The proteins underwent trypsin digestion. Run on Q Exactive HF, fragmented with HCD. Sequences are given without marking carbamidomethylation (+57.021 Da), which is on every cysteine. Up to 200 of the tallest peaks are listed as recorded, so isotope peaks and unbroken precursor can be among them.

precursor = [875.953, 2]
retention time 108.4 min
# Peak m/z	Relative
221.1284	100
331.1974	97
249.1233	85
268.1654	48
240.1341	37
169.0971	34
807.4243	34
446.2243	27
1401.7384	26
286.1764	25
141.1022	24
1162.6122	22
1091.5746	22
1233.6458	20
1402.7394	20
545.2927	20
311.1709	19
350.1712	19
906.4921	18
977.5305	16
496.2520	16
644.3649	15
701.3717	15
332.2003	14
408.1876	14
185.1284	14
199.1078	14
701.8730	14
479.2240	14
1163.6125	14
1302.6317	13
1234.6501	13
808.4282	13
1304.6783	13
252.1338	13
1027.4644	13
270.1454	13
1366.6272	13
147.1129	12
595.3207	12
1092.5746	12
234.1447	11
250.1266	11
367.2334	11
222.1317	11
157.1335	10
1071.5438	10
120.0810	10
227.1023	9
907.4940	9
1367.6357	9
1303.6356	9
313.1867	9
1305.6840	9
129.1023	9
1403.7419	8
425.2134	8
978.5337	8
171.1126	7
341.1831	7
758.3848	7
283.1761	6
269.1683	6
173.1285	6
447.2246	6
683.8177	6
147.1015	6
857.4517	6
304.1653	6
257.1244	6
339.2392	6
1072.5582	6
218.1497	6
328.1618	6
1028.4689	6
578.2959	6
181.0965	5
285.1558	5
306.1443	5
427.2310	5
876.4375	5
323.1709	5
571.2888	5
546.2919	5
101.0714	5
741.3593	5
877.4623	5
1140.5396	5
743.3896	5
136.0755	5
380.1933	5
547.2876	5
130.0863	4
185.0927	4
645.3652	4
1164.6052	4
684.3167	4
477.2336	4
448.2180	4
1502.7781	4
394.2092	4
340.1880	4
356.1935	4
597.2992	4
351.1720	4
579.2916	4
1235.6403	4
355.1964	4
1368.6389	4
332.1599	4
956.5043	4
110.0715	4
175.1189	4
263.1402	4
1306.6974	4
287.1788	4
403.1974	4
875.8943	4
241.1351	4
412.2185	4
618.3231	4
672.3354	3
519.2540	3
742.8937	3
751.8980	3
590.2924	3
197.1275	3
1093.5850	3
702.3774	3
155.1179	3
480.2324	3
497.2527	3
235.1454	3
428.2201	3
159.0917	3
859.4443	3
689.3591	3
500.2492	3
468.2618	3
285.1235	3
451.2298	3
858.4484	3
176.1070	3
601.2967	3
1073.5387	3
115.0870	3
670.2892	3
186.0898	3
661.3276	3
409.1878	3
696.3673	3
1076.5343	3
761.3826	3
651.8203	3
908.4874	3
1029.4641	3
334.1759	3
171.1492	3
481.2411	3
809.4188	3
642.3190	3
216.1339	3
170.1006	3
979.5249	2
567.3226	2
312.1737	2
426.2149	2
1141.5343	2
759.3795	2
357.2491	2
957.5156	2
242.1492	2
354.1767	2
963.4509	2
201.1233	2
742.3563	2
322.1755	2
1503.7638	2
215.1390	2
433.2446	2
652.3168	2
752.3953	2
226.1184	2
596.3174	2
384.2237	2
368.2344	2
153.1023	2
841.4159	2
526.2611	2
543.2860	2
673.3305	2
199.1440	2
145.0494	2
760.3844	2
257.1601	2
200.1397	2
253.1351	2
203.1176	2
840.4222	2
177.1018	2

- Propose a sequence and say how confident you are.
  TFTPAAANAVYVVDPSK - very strong

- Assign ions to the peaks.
  y1: 147.1129
y2: 234.1447
y3: 331.1974
y4: 446.2243
y5: 545.2927
y6: 644.3649
y7: 807.4243
y8: 906.4921
y9: 977.5305
y10: 1091.5746
y11: 1162.6122
y12: 1233.6458
y13: 1304.6783
y14: 1401.7384
y14(2+): 701.3717
y15: 1502.7781
y15(2+): 751.8980
b2: 249.1233
b3: 350.1712
y1-18: 129.1023
y1-17: 130.0863
y2-18: 216.1339
y3-18: 313.1867
y15-18(2+): 742.8937
y15-17(2+): 743.3896
b3-18: 332.1599
b5-18: 500.2492
b6-18: 571.2888
b7-18: 642.3190
a2: 221.1284
a3: 322.1755
internal PA-28: 141.1022
internal PA: 169.0971
internal AV: 171.1126
internal VV-28: 171.1492
internal TP-18: 181.0965
internal PS: 185.0927
internal TP: 199.1078
internal VV: 199.1440
internal VY-28: 235.1454
internal PAA: 240.1341
internal TPA-18: 252.1338
internal AAN: 257.1244
internal VY: 263.1402
internal TPA: 270.1454
internal NAV: 285.1558
internal PAAA: 311.1709
internal AAAN: 328.1618
internal AVY: 334.1759
internal TPAA: 341.1831
internal ANAV: 356.1935
internal PAAAN: 425.2134
internal AVYV: 433.2446
internal NAVY: 448.2180
internal YVVD: 477.2336
internal PAAANA: 496.2520
immonium F: 120.0810
immonium Y: 136.0755
internal PA M+1: 170.1006
a2 M+1: 222.1317
internal PAA M+1: 241.1351
b2 M+1: 250.1266
internal TPA-18 M+1: 253.1351
internal PAAA M+1: 312.1737
y3 M+1: 332.2003
b3 M+1: 351.1720
internal PAAAN M+1: 426.2149
y4 M+1: 447.2246
internal PAAANA M+1: 497.2527
y5 M+1: 546.2919
y6 M+1: 645.3652
y14(2+) M+1: 701.8730
y14(2+) M+2: 702.3774
y15(2+) M+1: 752.3953
y7 M+1: 808.4282
y8 M+1: 907.4940
y9 M+1: 978.5337
y10 M+1: 1092.5746
y10 M+2: 1093.5850
y11 M+1: 1163.6125
y12 M+1: 1234.6501
y13 M+1: 1305.6840
y13 M+2: 1306.6974
y14 M+1: 1402.7394
y14 M+2: 1403.7419

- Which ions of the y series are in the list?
  y1, y2, y3, y4, y5, y6, y7, y8, y9, y10, y11, y12, y13, y14 and y15.